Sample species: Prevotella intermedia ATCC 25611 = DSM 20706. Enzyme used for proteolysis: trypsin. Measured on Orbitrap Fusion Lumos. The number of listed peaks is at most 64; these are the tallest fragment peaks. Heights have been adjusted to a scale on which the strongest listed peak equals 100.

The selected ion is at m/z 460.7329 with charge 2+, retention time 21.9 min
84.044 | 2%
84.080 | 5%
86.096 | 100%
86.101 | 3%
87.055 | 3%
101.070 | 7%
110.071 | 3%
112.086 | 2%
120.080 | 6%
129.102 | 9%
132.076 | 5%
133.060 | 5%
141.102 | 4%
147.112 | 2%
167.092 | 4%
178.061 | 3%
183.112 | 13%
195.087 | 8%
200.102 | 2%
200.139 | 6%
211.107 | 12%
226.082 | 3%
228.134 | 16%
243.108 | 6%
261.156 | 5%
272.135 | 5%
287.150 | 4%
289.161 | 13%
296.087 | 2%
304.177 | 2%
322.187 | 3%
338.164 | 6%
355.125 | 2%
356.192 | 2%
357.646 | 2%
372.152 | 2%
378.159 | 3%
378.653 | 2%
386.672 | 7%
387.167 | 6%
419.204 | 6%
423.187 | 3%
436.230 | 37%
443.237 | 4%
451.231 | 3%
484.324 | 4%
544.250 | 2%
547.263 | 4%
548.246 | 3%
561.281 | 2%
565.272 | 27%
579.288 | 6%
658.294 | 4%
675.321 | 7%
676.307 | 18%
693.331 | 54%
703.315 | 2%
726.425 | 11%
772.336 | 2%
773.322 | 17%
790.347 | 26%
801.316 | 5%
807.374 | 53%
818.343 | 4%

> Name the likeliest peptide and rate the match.
INQEFRN - 99%

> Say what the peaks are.
133.060 = y1, 289.161 = y2, 436.230 = y3, 565.272 = y4, 693.331 = y5, 807.374 = y6, 228.134 = b2, 356.192 = b3, 272.135 = y2-NH3, 419.204 = y3-NH3, 547.263 = y4-H2O, 548.246 = y4-NH3, 675.321 = y5-H2O, 676.307 = y5-NH3, 338.164 = y5-H2O++, 790.347 = y6-NH3, 211.107 = b2-NH3, 200.139 = a2, 243.108 = int(NQ), 304.177 = int(FR), 372.152 = int(NQE), 561.281 = int(QEFR), 84.044 = Imm-E-H2O, 86.096 = Imm-L/I, 87.055 = Imm-N, 101.070 = Imm-Q, 112.086 = Imm-R-NH3, 120.080 = Imm-F